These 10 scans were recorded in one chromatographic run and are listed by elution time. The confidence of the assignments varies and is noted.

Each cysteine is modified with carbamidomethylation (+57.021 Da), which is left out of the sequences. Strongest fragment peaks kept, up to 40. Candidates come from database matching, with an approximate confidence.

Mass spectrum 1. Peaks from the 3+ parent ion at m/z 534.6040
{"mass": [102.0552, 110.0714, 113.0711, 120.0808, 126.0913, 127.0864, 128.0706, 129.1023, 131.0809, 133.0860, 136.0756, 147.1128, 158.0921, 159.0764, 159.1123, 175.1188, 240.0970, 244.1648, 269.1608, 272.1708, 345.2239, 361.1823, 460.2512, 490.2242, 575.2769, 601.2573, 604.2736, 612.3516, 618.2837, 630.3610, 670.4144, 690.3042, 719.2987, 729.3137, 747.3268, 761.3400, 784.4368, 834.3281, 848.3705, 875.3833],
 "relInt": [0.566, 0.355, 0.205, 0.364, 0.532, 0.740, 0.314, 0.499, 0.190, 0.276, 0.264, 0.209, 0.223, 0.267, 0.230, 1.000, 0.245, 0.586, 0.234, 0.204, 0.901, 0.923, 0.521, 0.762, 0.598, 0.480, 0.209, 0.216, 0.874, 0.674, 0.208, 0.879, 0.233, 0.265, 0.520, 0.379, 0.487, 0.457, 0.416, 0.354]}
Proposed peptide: (carb)-LPKTFPGAEQEGER, 0.70 or LPK(carb)TFPGAEQEGER, 0.10
Matched peaks (first sequence): 102.0552 immonium E, 120.0808 immonium F, 129.1023 a1, 158.0921 y1-NH3, 175.1188 y1, 361.1823 y3, 490.2242 y4, 601.2573 y5-NH3, 612.3516 b5-H2O, 618.2837 y5, 630.3610 b5, 729.3137 y6-H2O, 747.3268 y6, 784.4368 b7, 875.3833 y8

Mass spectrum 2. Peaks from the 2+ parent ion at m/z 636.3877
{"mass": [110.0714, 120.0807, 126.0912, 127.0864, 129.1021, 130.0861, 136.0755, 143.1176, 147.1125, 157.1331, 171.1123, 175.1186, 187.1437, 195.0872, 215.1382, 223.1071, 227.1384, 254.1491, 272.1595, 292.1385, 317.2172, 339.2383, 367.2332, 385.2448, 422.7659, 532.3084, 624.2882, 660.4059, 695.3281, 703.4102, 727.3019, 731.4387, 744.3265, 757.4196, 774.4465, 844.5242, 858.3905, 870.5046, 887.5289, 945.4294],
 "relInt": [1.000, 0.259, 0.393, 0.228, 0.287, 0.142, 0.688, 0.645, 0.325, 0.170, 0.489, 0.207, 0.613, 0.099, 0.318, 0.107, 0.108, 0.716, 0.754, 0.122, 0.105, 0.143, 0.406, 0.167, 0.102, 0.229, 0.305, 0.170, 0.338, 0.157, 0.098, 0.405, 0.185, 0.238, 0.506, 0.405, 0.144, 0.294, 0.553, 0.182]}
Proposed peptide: GITILAK(carb)NTAVK, 0.90
Precursor error: -0.0 ppm; Share of listed intensity explained: 54%; Backbone bonds with an ion: 8 of 11; From protein: Large ribosomal subunit assembly factor BipA (bipA, Q93IU4); Organism: Streptomyces coelicolor
Matched peaks: 129.1021 y1-H2O, 130.0861 y1-NH3, 143.1176 a2, 147.1125 y1, 171.1123 b2, 187.1437 int. IT-CO, 215.1382 int. IT, 254.1491 b3-H2O, 272.1595 b3, 317.2172 y3, 367.2332 b4-H2O, 385.2448 b4, 532.3084 y5, 703.4102 y6, 757.4196 y7-NH3, 774.4465 y7, 870.5046 y8-NH3, 887.5289 y8

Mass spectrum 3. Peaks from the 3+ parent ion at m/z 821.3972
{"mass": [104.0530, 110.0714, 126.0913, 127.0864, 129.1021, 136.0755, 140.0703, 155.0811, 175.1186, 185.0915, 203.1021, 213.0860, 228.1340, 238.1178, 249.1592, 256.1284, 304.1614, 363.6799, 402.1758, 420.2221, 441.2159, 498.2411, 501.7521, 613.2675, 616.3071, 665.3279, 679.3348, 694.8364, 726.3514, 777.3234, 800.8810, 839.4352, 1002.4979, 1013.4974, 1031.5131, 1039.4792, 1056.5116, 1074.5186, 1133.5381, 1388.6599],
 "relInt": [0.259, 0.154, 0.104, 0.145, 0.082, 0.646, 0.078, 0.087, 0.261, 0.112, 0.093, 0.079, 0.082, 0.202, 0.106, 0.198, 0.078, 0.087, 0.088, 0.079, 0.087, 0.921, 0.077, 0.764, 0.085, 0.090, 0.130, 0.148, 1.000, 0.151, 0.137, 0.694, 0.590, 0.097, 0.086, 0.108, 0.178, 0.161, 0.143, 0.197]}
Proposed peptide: ETGK(carb)TYHITPGTMYLLDGHER, 0.90
Precursor error: +0.1 ppm; Share of listed intensity explained: 85%; Backbone bonds with an ion: 10 of 20; From protein: L-ectoine synthase (ectC, Q93RW0); Organism: Streptomyces coelicolor
Matched peaks: 104.0530 immonium M, 110.0714 immonium H, 127.0864 int. PG-CO, 136.0755 immonium Y, 155.0811 int. PG, 175.1186 y1, 203.1021 a2, 213.0860 b2-H2O, 238.1178 int. TPG-H2O, 256.1284 int. TPG, 304.1614 y2, 363.6799 y6²⁺, 402.1758 int. TYH, 420.2221 y7²⁺, 441.2159 y3, 498.2411 y4, 501.7521 y8²⁺, 613.2675 y5, 665.3279 b12²⁺, 694.8364 y12²⁺, 726.3514 y6, 839.4352 y7, 1002.4979 y8, 1056.5116 b9-H2O, 1074.5186 b9, 1133.5381 y9, 1388.6599 y12

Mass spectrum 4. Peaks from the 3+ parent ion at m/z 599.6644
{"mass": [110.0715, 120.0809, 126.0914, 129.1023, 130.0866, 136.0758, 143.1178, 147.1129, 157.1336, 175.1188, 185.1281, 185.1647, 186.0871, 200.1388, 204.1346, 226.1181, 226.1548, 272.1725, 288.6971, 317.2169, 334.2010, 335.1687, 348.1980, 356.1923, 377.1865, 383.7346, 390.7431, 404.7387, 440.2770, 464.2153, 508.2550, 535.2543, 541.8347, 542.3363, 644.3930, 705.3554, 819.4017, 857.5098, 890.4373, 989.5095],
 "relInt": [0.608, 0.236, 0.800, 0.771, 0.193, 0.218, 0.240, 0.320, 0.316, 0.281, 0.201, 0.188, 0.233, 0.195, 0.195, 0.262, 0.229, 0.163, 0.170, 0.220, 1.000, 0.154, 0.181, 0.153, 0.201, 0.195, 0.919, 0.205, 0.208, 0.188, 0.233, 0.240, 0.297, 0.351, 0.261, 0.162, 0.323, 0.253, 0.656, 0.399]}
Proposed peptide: PEARAAVLAEIETEVAK, 0.55
Matched peaks: 129.1023 y1-H2O, 130.0866 y1-NH3, 147.1129 y1, 200.1388 y2-H2O, 317.2169 y3, 348.1980 b7²⁺, 404.7387 b8²⁺, 508.2550 b5-NH3, 989.5095 y9

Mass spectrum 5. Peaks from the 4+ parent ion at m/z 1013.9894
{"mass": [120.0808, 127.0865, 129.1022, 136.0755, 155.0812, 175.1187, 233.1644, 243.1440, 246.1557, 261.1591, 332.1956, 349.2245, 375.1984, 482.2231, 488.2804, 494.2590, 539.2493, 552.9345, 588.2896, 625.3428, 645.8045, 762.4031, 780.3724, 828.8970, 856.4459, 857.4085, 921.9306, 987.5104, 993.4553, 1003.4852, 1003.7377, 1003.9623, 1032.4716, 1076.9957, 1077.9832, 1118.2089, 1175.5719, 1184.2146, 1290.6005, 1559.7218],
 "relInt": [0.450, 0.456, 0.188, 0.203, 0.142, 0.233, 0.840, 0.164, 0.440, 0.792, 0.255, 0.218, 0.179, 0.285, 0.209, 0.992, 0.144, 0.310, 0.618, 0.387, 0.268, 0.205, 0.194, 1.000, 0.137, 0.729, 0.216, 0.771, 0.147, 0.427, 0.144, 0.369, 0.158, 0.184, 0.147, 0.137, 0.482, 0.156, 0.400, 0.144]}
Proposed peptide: IFAK(ac)SLEQSEGRPEWVFYEGPPTAN(deam)GMPGAHHIEAR picked at isotope +1, 0.90
Share of listed intensity explained: 76%; Backbone bonds with an ion: 16 of 35; From protein: Isoleucine--tRNA ligase (ileS, Q9S2X5); Organism: Streptomyces coelicolor
Matched peaks: 120.0808 immonium F, 127.0865 int. GP-CO, 136.0755 immonium Y, 155.0812 int. GP, 175.1187 y1, 233.1644 a2, 243.1440 b4-NH3²⁺, 246.1557 y2, 261.1591 b2, 332.1956 b3, 375.1984 y3, 482.2231 int. PPTAN(deam), 488.2804 y4, 494.2590 y9²⁺, 539.2493 int. VFYE, 552.9345 y16³⁺, 625.3428 y5, 645.8045 y12²⁺, 762.4031 y6, 780.3724 y15²⁺, 828.8970 y16²⁺, 857.4085 y17²⁺, 921.9306 y18²⁺, 987.5104 y9, 1076.9957 y20²⁺, 1184.2146 y32³⁺, 1290.6005 y12

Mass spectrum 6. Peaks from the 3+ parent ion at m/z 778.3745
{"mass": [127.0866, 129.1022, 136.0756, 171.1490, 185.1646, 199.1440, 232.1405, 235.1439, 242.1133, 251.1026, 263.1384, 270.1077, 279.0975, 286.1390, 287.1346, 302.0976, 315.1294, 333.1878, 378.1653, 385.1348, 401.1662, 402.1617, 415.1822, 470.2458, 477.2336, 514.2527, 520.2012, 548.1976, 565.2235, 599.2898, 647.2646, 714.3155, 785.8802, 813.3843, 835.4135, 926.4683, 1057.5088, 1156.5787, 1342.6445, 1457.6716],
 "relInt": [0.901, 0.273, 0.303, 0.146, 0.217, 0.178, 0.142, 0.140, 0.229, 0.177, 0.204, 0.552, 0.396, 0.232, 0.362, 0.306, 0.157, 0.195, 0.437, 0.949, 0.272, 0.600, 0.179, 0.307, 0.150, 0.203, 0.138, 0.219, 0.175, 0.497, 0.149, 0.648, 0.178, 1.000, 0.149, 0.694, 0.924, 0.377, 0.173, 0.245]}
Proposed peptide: DK(carb)DYVVLDGEVMIVDEHTGR, 0.85
Precursor error: +0.5 ppm; Share of listed intensity explained: 85%; Backbone bonds with an ion: 16 of 19; From protein: Protein translocase subunit SecA (secA, P0A4G6); Organism: Streptomyces coelicolor
Matched peaks: 136.0756 immonium Y, 171.1490 int. VV-CO, 199.1440 int. VV, 232.1405 y2, 235.1439 int. YV-CO, 251.1026 int. DY-CO, 263.1384 int. YV, 270.1077 b2-NH3, 279.0975 int. DY, 286.1390 int. LDG, 287.1346 b2, 302.0976 int. DGE, 333.1878 y3, 378.1653 int. DYV, 385.1348 b3-NH3, 401.1662 int. DGEV, 402.1617 b3, 415.1822 int. LDGE, 470.2458 y4, 477.2336 int. DYVV, 548.1976 b4-NH3, 565.2235 b4, 599.2898 y5, 647.2646 b5-NH3, 714.3155 y6, 785.8802 y14²⁺, 813.3843 y7, 835.4135 y15²⁺, 926.4683 y8, 1057.5088 y9, 1156.5787 y10, 1342.6445 y12, 1457.6716 y13

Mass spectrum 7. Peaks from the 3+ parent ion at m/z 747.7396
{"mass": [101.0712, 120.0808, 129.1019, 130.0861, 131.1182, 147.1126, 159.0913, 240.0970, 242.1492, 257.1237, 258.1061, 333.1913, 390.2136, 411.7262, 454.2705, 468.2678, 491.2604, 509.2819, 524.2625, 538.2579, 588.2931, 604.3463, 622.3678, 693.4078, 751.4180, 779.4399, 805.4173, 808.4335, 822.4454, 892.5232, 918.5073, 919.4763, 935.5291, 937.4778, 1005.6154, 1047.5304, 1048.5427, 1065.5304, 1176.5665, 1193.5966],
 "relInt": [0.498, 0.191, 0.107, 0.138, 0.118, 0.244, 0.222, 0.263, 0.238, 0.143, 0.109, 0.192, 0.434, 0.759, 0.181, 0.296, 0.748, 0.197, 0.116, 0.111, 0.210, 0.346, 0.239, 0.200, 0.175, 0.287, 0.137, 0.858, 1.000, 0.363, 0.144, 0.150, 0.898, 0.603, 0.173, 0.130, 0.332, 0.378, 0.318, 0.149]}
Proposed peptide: IK(carb)SHIAEILQQEGFITGWK, 0.90
Precursor error: +0.7 ppm; Share of listed intensity explained: 86%; Backbone bonds with an ion: 15 of 18; From protein: Small ribosomal subunit protein uS8 (rpsH, P49399); Organism: Streptomyces coelicolor
Matched peaks: 101.0712 immonium Q, 120.0808 immonium F, 129.1019 y1-H2O, 130.0861 y1-NH3, 147.1126 y1, 159.0913 immonium W, 240.0970 int. QE-H2O, 242.1492 int. LQ, 257.1237 int. QQ, 258.1061 int. QE, 333.1913 y2, 390.2136 y3, 411.7262 b7²⁺, 468.2678 b8²⁺, 491.2604 y4, 509.2819 b4, 524.2625 y9-H2O²⁺, 588.2931 y10-H2O²⁺, 604.3463 y5, 622.3678 b5, 693.4078 b6, 751.4180 y6, 805.4173 b7-NH3, 808.4335 y7, 822.4454 b7, 918.5073 b8-NH3, 935.5291 b8, 937.4778 y8, 1047.5304 y9-H2O, 1065.5304 y9, 1176.5665 y10-NH3, 1193.5966 y10

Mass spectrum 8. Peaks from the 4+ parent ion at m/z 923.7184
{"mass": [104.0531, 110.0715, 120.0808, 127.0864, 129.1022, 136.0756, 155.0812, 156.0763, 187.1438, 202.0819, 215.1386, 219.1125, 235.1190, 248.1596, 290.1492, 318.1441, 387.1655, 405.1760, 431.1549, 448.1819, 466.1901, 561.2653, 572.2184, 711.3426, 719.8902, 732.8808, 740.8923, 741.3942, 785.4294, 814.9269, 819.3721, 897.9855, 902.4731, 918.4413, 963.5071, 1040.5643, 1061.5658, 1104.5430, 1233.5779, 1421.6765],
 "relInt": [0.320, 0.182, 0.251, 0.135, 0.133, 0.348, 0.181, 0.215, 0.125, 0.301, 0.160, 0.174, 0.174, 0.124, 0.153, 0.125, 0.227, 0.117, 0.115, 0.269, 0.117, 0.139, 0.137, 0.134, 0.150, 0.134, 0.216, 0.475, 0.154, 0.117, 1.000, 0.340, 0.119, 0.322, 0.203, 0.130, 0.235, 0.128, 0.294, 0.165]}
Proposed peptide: TIVFHFK(carb)TARPDLPQMLTMPGYSVVPEETDTK, 0.30
Matched peaks: 104.0531 immonium M, 110.0715 immonium H, 120.0808 immonium F, 127.0864 int. PG-CO, 129.1022 y1-H2O, 136.0756 immonium Y, 155.0812 int. PG, 187.1438 a2, 215.1386 b2, 248.1596 y2, 318.1441 int. PGY, 405.1760 int. PGYS, 572.2184 int. PEETD, 711.3426 y13²⁺, 785.4294 b13²⁺, 819.3721 y7, 897.9855 b15²⁺, 918.4413 y8, 963.5071 b16²⁺, 1061.5658 b18-H2O²⁺, 1104.5430 y10, 1421.6765 y13

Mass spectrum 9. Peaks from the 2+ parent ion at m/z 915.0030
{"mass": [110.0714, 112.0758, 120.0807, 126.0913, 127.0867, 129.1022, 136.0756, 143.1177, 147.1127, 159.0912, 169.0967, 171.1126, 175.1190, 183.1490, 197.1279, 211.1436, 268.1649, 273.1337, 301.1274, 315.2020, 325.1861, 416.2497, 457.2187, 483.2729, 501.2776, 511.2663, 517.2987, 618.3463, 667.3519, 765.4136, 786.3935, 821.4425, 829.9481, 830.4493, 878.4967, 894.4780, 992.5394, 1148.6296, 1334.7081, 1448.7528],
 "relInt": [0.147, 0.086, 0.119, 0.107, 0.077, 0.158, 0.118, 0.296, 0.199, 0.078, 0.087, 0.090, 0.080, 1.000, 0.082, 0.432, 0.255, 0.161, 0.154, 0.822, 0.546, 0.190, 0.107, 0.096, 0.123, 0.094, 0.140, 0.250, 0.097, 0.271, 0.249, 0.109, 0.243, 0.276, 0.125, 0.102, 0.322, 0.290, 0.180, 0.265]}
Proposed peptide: GIPINWK(fo)NLFTTTPAK, 0.90
Precursor error: +1.7 ppm; Share of listed intensity explained: 85%; Backbone bonds with an ion: 13 of 15
Matched peaks: 120.0807 immonium F, 129.1022 y1-H2O, 143.1177 a2, 147.1127 y1, 159.0912 immonium W, 169.0967 int. PA, 171.1126 b2, 183.1490 int. IP-CO, 211.1436 int. IP, 268.1649 b3, 273.1337 int. NW-CO, 301.1274 int. NW, 315.2020 y3, 325.1861 int. PIN, 416.2497 y4, 457.2187 int. NWK(fo), 511.2663 int. PINW, 517.2987 y5, 618.3463 y6, 667.3519 int. PINWK(fo), 765.4136 y7, 821.4425 y14-NH3²⁺, 829.9481 y14²⁺, 830.4493 y14²⁺+i, 878.4967 y8, 992.5394 y9, 1148.6296 y10, 1334.7081 y11, 1448.7528 y12

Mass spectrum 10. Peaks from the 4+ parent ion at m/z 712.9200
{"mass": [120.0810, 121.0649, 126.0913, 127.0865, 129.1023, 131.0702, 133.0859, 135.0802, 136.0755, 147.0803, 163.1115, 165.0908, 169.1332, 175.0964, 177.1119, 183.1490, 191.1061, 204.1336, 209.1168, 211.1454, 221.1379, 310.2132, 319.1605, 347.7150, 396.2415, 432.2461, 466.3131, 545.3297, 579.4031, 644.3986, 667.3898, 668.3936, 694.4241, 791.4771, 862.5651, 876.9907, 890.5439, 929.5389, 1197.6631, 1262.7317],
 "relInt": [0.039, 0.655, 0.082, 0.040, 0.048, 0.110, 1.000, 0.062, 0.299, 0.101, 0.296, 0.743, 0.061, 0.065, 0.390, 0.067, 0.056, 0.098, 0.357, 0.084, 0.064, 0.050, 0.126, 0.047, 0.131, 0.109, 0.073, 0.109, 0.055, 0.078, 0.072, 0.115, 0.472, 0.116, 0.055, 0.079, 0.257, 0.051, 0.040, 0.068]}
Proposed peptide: RPVIIDPVYGSPLVTSLINK(ac)VLLN(deam)GK, 0.80
Matched peaks: 126.0913 immonium K(ac)-NH3, 129.1023 y1-H2O, 136.0755 immonium Y, 204.1336 y2, 310.2132 int. PVI, 319.1605 y3, 347.7150 b6²⁺, 396.2415 b7²⁺, 432.2461 y4, 466.3131 b4, 545.3297 y5, 579.4031 b5, 644.3986 y6, 694.4241 b6, 791.4771 b7, 890.5439 b8, 1197.6631 b11

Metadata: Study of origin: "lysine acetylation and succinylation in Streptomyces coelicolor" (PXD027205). This sample is of Streptomyces coelicolor origin. The study maps lysine acetylation and succinylation in Streptomyces coelicolor and tests how deleting the sirtuin-type deacylases CobB1 and CobB2 changes them. Wild type was profiled for the acetylome, and wild type, ∆SccobB1 and ∆SccobB2 were quantified in three biological replicates after antibody enrichment of acetylated or succinylated peptides. The protein sample was treated with trypsin for digestion. The instrument was Q Exactive HF-X, and the fragmentation method was HCD.